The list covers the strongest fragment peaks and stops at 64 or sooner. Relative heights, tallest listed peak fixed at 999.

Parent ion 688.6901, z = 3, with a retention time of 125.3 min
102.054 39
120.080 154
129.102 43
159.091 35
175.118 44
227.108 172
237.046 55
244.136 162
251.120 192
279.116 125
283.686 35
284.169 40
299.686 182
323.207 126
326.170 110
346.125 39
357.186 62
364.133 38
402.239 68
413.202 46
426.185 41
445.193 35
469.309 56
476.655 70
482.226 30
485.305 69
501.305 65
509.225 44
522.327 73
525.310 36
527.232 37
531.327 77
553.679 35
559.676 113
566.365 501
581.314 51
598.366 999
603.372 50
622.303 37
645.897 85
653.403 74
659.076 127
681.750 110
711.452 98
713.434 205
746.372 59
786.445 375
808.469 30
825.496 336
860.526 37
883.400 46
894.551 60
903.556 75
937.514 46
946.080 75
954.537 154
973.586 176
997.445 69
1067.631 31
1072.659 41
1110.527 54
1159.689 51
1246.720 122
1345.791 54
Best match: MFFTLNENLENLPVQVR - 99%
Formula: C93H146N24O27S | Monoisotopic mass: 2063.0510 Da | Precursor mass error: -1.2 ppm | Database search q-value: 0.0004 | From protein: 26S proteasome non-ATPase regulatory subunit 2 homolog (POCTA_138.1.T0940041, A0A8S1WJW2) | Precursor neutral mass: 2063.048 Da
Peak assignments: 102.054: immonium E | 120.080: immonium F | 175.118: y1 | 251.120: a2 | 279.116: b2 | 299.686: y5^2+ | 426.185: b3 | 509.225: b4-H2O | 525.310: y9-H2O^2+ | 527.232: b4 | 598.366: y5 | 622.303: b5-H2O | 711.452: y6 | 808.469: y7-NH3 | 825.496: y7 | 883.400: b7 | 937.514: y8-NH3 | 954.537: y8 | 997.445: b8 | 1067.631: y9 | 1110.527: b9

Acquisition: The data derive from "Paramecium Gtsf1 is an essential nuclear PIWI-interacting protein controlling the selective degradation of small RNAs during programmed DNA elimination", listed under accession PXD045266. The biological material was derived from Paramecium triaurelia. Sample details: strain: 51; material: whole cells; time: about 1.5 h before onset of autogamy; extract: anti-FLAG immunoprecipitation. Digested with trypsin. Spectra were acquired on LTQ Orbitrap Elite.